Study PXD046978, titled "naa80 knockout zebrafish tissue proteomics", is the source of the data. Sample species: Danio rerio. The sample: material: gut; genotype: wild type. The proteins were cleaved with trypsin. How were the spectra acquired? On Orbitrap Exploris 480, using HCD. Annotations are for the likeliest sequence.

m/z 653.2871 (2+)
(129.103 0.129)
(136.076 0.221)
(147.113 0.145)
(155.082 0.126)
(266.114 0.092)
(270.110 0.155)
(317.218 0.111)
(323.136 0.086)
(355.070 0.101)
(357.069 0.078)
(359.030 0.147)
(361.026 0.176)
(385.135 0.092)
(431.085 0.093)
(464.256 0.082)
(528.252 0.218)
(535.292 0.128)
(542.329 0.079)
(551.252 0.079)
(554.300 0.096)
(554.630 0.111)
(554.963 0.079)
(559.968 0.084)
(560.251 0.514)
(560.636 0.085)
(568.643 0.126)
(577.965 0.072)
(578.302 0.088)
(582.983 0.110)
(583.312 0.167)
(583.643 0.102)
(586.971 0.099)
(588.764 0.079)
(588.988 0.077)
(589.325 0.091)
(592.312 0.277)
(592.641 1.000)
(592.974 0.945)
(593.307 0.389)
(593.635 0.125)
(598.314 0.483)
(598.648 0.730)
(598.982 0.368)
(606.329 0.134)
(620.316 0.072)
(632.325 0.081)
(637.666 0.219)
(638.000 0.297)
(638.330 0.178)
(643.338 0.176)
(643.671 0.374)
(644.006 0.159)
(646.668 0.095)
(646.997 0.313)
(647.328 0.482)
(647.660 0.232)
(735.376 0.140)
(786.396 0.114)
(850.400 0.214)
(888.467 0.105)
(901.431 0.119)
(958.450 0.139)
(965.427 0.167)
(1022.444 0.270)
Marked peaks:
y1 +K: 147.113
y3 +GI: 317.218
y4 +M[Oxidation]: 464.256
y5 +A: 535.292
y6 +A: 606.329
y7 +E: 735.376
y8 +D: 850.400
y9 +D: 965.427
y10 +G: 1022.444
y11++ +P: 560.251
y12++ +G: 588.764
y1-H2O: 129.103
y6-CH4SO: 542.329
y8-CH4SO: 786.396
y9-CH4SO: 901.431
y10-CH4SO: 958.450
y11-CH4SO++: 528.252
y11-H2O++: 551.252
b3-H2O: 266.114
b4-H2O: 323.136
Peptide call: EGPGDDEAAM[Oxidation]GIK
How sure: firm, 99%
Alternative assignments: none found
Mods: oxidation on M10; Formula: C52H84N14O23S; Monoisotopic mass: 1304.5554 Da; Error: +3.2 ppm; Intensity explained: 24%; Backbone bonds with an ion: 11 of 12; Observed mass: 1304.560 Da; Stretches of unproven order: G11-I12